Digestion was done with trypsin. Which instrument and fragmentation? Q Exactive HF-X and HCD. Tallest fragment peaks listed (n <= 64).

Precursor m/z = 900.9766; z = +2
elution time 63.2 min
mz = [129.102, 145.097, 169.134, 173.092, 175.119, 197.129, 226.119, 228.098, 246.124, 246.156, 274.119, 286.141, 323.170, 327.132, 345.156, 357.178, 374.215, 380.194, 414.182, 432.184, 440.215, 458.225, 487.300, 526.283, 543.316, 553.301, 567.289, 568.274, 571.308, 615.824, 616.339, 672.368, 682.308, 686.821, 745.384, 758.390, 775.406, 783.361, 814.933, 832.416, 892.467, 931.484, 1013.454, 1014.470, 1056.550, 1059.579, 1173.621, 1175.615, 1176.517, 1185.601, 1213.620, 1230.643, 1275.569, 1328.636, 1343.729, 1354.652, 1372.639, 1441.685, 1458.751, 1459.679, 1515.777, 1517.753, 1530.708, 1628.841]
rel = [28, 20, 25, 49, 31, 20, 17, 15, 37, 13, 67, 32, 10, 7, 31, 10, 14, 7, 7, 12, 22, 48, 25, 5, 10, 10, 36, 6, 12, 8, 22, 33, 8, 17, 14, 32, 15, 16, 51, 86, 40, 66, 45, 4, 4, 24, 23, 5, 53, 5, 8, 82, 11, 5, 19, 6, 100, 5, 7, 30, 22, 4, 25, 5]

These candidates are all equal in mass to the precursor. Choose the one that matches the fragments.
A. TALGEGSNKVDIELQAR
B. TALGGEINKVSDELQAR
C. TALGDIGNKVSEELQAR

C, peptide TALGDIGNKVSEELQAR.

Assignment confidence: near certain
Matched peaks:
175.119,y1
246.156,y2
374.215,y3
487.300,y4
616.339,y5
745.384,y6
832.416,y7
931.484,y8
1059.579,y9
1173.621,y10
1230.643,y11
615.824,y11++
1343.729,y12
672.368,y12++
1458.751,y13
1515.777,y14
758.390,y14++
814.933,y15++
173.092,b2
458.225,b5
571.308,b6
1185.601,b12
1213.620,y11-NH3
440.215,b5-H2O
553.301,b6-H2O
145.097,a2
543.316,a6
892.467,parent-NH3++
286.141,int LGD
357.178,int ALGD